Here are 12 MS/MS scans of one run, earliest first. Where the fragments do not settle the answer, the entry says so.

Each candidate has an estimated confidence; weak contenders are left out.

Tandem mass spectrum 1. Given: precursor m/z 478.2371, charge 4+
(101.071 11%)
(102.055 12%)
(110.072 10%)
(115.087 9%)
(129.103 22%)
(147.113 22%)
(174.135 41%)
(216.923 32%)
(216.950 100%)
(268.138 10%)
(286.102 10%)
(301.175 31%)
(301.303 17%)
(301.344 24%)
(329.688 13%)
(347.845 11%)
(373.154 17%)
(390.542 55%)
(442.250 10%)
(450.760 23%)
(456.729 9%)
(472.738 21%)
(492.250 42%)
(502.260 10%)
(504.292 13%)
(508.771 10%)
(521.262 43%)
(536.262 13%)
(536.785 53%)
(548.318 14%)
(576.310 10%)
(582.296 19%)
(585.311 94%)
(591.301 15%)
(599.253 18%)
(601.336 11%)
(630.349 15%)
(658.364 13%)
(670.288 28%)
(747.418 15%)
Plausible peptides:
1. M[Oxidation]PGAPEAAPGDGAGAGRQRK (confidence 0.90)
Fragment assignments:
* 101.071 = imm Q
* 102.055 = imm E
* 129.103 = y1-H2O
* 147.113 = y1
* 373.154 = b4
* 390.542 = y12³⁺
* 442.250 = y9-NH3²⁺
* 450.760 = y9²⁺
* 536.785 = y11²⁺
* 576.310 = y12-H2O²⁺
* 585.311 = y12²⁺
* 599.253 = b6
* 670.288 = b7

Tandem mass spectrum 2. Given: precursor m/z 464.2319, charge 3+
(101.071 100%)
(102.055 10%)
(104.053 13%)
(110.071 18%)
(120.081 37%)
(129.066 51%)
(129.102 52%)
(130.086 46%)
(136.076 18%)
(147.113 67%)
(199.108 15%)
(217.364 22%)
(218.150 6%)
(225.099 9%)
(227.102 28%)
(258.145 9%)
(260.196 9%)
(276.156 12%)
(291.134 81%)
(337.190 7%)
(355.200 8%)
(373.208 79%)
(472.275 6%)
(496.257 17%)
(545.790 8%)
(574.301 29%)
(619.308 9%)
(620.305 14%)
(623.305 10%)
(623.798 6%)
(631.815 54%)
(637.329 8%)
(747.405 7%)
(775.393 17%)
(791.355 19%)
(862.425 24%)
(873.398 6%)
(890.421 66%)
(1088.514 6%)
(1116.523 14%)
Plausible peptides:
1. GADGVMRTMVPEK (confidence 0.99)
Fragment assignments:
* 101.071 = a2
* 102.055 = imm E
* 104.053 = imm M
* 129.066 = b2
* 129.102 = y1-H2O
* 130.086 = y1-NH3
* 147.113 = y1
* 199.108 = PE-CO internal
* 227.102 = PE internal
* 258.145 = y2-H2O
* 276.156 = y2
* 355.200 = y3-H2O
* 373.208 = y3
* 472.275 = y4
* 496.257 = y8²⁺
* 545.790 = y9²⁺
* 574.301 = y10²⁺
* 623.305 = y11-NH3²⁺
* 631.815 = y11²⁺

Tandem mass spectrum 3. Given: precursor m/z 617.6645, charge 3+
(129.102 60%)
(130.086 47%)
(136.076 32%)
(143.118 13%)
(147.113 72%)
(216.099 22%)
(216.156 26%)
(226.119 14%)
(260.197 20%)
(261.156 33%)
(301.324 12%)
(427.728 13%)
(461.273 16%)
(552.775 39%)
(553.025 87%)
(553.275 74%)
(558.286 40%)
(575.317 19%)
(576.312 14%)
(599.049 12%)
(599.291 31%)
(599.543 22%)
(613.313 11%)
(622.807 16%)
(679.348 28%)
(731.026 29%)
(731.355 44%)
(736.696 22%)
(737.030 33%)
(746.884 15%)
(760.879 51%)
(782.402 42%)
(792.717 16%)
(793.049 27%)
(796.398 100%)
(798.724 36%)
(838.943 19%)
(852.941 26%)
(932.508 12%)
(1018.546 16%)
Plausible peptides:
1. VMLAERRGSDELYAIK (confidence 0.90)
Fragment assignments:
* 129.102 = y1-H2O
* 130.086 = y1-NH3
* 136.076 = imm Y
* 147.113 = y1
* 260.197 = y2
* 461.273 = LYAI internal
* 558.286 = b10²⁺
* 576.312 = y10²⁺
* 622.807 = b11²⁺
* 679.348 = b12²⁺
* 760.879 = b13²⁺
* 796.398 = b14²⁺
* 852.941 = b15²⁺

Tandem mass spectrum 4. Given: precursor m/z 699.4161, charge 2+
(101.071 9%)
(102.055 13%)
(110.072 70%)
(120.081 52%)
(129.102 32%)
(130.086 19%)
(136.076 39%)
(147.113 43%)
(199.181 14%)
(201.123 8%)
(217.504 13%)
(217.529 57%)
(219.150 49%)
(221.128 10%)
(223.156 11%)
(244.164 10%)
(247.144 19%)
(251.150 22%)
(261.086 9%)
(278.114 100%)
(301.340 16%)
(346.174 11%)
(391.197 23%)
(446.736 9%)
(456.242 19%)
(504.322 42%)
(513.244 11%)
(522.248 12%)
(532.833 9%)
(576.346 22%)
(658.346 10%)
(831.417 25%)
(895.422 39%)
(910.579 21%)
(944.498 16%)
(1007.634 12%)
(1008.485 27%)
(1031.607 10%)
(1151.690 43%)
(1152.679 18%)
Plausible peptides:
1. FVSGPPQVIRGLK (confidence 0.90)
Fragment assignments:
* 101.071 = imm Q
* 120.081 = imm F
* 129.102 = y1-H2O
* 130.086 = y1-NH3
* 147.113 = y1
* 219.150 = a2
* 247.144 = b2
* 391.197 = b4
* 504.322 = y9²⁺
* 532.833 = y10²⁺
* 576.346 = y11²⁺
* 910.579 = y8
* 1007.634 = y9
* 1151.690 = y11

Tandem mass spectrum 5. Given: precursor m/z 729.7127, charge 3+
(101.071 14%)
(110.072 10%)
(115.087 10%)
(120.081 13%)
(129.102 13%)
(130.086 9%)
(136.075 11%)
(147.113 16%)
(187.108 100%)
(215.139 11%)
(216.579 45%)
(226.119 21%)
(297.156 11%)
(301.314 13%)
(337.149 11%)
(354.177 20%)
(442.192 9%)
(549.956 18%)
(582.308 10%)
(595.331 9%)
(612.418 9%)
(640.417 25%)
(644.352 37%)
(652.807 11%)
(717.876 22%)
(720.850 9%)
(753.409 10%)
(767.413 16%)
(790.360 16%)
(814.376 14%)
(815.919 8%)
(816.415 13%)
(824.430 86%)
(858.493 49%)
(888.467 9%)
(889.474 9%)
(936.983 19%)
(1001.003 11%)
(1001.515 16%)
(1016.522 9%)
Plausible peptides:
1. [Gln->pyro-Glu]-QRIGLLGHPPHMNVNPQQPA (confidence 0.90)
Fragment assignments:
* 101.071 = imm Q
* 110.072 = imm H
* 187.108 = y2
* 226.119 = PQ internal
* 297.156 = y3-H2O
* 354.177 = PQQ internal
* 595.331 = b11²⁺
* 717.876 = b13²⁺
* 767.413 = b14²⁺
* 815.919 = b15-NH3²⁺
* 816.415 = b15-NH3²⁺ iso1
* 824.430 = b15²⁺
* 858.493 = b8
* 936.983 = b17²⁺
* 1001.003 = b18²⁺

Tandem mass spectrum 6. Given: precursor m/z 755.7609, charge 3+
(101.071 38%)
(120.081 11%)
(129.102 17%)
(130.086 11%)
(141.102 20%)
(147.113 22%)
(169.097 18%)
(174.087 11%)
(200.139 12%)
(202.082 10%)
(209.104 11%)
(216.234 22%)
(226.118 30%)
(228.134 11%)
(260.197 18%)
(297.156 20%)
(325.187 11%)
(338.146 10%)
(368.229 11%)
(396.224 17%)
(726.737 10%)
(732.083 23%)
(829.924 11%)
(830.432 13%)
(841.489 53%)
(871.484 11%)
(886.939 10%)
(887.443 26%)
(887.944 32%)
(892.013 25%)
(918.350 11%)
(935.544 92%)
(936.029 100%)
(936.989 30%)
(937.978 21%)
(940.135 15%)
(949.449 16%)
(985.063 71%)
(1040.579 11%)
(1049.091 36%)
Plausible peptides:
1. APQVSTPTLVEAARNLGRVGTK (confidence 0.90)
Fragment assignments:
* 101.071 = imm Q
* 129.102 = y1-H2O
* 130.086 = y1-NH3
* 141.102 = a2
* 147.113 = y1
* 169.097 = b2
* 200.139 = QV-CO internal
* 226.118 = PQ internal
* 228.134 = QV internal
* 297.156 = b3
* 325.187 = PQV internal
* 368.229 = a4
* 396.224 = b4
* 732.083 = y21³⁺
* 841.489 = y16²⁺
* 892.013 = y17²⁺
* 985.063 = y19²⁺
* 1040.579 = y20-NH3²⁺
* 1049.091 = y20²⁺

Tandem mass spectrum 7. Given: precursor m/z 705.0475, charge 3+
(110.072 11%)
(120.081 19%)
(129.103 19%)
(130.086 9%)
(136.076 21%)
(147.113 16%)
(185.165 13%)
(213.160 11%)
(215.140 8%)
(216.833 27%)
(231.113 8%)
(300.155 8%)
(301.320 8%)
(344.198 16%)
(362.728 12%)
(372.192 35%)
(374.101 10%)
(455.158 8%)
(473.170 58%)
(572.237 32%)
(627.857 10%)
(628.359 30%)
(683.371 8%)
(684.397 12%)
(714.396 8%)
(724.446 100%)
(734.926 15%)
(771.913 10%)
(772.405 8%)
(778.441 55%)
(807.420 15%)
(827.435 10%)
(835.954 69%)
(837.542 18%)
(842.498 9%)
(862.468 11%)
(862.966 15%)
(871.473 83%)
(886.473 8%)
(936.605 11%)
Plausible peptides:
1. [Gln->pyro-Glu]-QFIADSTLRQQTLPRPMK (confidence 0.99)
Fragment assignments:
* 120.081 = imm F
* 129.103 = y1-H2O
* 130.086 = y1-NH3
* 147.113 = y1
* 215.140 = TL internal
* 231.113 = a2
* 300.155 = IAD internal
* 344.198 = a3
* 372.192 = b3
* 627.857 = y10²⁺
* 628.359 = y5
* 684.397 = y11²⁺
* 734.926 = y12²⁺
* 778.441 = y13²⁺
* 827.435 = y14-NH3²⁺
* 835.954 = y14²⁺
* 842.498 = y7
* 862.468 = y15-H2O²⁺
* 862.966 = y15-NH3²⁺
* 871.473 = y15²⁺

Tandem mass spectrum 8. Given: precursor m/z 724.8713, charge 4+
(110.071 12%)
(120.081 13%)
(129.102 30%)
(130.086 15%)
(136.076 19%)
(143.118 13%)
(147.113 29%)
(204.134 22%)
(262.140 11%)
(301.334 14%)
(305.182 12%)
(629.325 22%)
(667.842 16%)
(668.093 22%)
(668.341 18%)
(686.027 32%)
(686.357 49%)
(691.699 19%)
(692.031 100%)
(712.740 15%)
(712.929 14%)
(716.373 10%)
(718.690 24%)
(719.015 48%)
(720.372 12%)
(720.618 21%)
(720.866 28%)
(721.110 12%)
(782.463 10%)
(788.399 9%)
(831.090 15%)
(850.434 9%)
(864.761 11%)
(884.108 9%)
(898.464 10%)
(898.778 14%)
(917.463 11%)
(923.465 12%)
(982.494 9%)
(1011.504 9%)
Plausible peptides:
1. IDRPEAISEERLREMFGLYGQTTGK (confidence 0.90)
Fragment assignments:
* 120.081 = imm F
* 129.102 = y1-H2O
* 130.086 = y1-NH3
* 136.076 = imm Y
* 147.113 = y1
* 204.134 = y2
* 305.182 = y3
* 629.325 = y16³⁺
* 667.842 = y23⁴⁺
* 668.093 = y23⁴⁺ iso1
* 668.341 = y23⁴⁺ iso2
* 720.372 = precursor-H2O⁴⁺
* 720.618 = precursor-NH3⁴⁺
* 720.866 = precursor-NH3⁴⁺ iso1
* 788.399 = b20³⁺
* 831.090 = b21³⁺
* 850.434 = y8-NH3
* 864.761 = b22³⁺
* 898.464 = b23³⁺
* 917.463 = b24³⁺
* 1011.504 = b9

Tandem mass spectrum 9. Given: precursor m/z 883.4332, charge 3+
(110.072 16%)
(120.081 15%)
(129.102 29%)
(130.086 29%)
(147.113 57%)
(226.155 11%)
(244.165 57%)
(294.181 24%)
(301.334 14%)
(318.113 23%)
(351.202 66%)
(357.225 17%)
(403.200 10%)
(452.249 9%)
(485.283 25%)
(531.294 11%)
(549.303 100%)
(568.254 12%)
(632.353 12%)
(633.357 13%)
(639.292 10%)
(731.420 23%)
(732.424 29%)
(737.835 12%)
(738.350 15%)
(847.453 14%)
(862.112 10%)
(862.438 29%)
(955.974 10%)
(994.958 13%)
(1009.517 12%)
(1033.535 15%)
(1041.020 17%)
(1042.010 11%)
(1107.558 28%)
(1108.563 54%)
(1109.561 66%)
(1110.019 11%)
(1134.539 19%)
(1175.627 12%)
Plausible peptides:
1. MADLHAVPRGM[Oxidation]YDGPVFDLTTTPK (confidence 0.90)
Fragment assignments:
* 110.072 = imm H
* 120.081 = imm F
* 129.102 = y1-H2O
* 130.086 = y1-NH3
* 147.113 = y1
* 226.155 = y2-H2O
* 244.165 = y2
* 318.113 = b3
* 568.254 = b5
* 639.292 = b6
* 738.350 = b7
* 955.974 = y17²⁺
* 994.958 = b18²⁺
* 1041.020 = y19²⁺
* 1109.561 = y20²⁺
* 1175.627 = y11

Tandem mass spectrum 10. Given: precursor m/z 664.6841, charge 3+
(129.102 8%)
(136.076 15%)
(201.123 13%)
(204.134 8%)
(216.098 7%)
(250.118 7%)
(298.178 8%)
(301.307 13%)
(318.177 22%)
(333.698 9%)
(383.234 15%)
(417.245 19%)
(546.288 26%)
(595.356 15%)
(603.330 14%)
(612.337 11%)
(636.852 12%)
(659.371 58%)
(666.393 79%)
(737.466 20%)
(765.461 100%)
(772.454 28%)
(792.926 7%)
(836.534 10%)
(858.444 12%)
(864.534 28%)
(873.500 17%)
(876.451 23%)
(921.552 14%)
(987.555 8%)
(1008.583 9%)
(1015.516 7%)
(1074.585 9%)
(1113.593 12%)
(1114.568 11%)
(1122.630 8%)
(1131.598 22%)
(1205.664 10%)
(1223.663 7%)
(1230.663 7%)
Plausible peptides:
1. [Acetyl]-TTSGALFPSLVPGSRGSSTK (confidence 0.60)
Fragment assignments:
* 129.102 = y1-H2O
* 318.177 = y6²⁺
* 636.852 = y13²⁺
* 858.444 = y9-H2O
* 876.451 = y9

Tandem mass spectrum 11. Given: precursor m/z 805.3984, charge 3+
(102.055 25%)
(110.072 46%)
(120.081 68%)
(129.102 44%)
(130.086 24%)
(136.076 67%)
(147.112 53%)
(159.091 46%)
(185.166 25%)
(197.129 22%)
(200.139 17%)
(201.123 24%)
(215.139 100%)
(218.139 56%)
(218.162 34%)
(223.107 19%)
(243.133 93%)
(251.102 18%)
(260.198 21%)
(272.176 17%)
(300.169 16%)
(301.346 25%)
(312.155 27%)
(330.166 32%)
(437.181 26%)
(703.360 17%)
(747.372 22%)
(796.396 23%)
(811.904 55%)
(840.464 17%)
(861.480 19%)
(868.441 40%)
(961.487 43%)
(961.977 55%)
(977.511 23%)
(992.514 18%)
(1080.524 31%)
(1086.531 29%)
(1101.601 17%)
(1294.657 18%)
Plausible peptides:
1. LESYWIEAQTLCHTVNEHLK (confidence 0.99)
Fragment assignments:
* 102.055 = imm E
* 110.072 = imm H
* 129.102 = y1-H2O
* 130.086 = y1-NH3
* 136.076 = imm Y
* 147.112 = y1
* 159.091 = imm W
* 201.123 = TV internal
* 215.139 = a2
* 223.107 = SY-CO internal
* 243.133 = b2
* 251.102 = SY internal
* 260.198 = y2
* 272.176 = WI-CO internal
* 300.169 = WI internal
* 312.155 = b3-H2O
* 330.166 = b3
* 437.181 = SYW internal
* 703.360 = y12-NH3²⁺
* 747.372 = y13²⁺
* 811.904 = y14²⁺
* 840.464 = y7
* 868.441 = y15²⁺
* 961.487 = y16²⁺
* 977.511 = y8
* 1080.524 = y9
* 1086.531 = y18²⁺
* 1294.657 = y11

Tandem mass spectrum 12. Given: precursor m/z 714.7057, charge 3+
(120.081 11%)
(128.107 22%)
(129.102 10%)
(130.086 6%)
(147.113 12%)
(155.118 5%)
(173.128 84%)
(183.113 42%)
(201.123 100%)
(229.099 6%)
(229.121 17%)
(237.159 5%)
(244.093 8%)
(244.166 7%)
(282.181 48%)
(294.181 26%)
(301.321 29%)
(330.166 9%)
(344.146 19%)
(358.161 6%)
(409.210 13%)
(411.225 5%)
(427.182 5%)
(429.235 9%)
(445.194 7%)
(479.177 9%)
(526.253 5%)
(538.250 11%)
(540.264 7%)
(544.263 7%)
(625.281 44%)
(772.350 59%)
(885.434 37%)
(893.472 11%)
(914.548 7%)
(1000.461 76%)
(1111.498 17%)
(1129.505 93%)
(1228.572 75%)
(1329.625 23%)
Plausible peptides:
1. AGDLSNELVRHFLIECTPK (confidence 0.60)
Fragment assignments:
* 120.081 = imm F
* 129.102 = y1-H2O
* 130.086 = y1-NH3
* 147.113 = y1
* 244.093 = b3
* 244.166 = y2
* 893.472 = y15²⁺
Further peaks fit a co-eluting peptide: VTVEDLFSEDFK, charge 2, m/z 714.85; its peaks: b2 201.123, y2 294.181, y3 409.210, b4 429.235, y4 538.250, b5 544.263, y5 625.281, y6 772.350, y7 885.434, y8 1000.461, y9 1129.505, y10 1228.572, y11 1329.625

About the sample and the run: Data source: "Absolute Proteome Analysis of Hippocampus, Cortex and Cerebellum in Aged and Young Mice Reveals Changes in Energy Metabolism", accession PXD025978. This sample is of Mus musculus origin. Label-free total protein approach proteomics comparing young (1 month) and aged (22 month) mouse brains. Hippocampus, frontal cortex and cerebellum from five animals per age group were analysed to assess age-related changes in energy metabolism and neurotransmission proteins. Cleavage enzyme: trypsin. Fragmentation by HCD; spectra measured on Q Exactive HF.